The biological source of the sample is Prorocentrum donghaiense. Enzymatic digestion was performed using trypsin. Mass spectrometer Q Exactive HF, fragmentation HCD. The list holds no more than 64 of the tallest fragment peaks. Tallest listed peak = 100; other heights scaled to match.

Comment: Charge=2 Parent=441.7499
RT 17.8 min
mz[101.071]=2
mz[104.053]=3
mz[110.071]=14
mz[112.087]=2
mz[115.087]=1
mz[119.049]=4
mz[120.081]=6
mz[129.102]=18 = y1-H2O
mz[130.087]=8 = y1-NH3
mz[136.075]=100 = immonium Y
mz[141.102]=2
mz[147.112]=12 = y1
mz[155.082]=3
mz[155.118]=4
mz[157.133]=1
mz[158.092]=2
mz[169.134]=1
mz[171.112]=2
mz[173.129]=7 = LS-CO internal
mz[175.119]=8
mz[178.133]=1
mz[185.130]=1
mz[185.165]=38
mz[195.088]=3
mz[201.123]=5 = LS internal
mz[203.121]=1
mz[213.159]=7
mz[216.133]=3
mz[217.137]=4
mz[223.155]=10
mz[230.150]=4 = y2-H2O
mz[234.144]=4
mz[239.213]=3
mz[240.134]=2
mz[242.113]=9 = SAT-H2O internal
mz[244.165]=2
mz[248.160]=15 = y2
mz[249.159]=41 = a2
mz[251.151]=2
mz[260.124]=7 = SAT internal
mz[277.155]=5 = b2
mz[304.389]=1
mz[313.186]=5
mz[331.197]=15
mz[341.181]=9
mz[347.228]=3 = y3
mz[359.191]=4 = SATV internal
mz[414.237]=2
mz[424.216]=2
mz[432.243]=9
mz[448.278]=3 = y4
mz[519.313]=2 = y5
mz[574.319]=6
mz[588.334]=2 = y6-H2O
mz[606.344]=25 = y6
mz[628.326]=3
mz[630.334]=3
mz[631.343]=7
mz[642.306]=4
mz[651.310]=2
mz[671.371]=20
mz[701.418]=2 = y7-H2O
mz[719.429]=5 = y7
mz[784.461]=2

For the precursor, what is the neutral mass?
The calculation (m/z − 1.00728) × 2 returns 881.485 Da.

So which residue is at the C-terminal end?
That is lysine (K).

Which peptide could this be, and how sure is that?
- YLSATVTK: 99%

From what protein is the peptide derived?
Uncharacterized protein (PCOR1329_LOCUS51729, A0ABN9UVS5, Prorocentrum cordatum), residues 757 to 764; number of other genes with the same peptide: 1.

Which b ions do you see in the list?
b2.

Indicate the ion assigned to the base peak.
m/z 136.075 is labelled immonium Y, which refers to the immonium ion of tyrosine.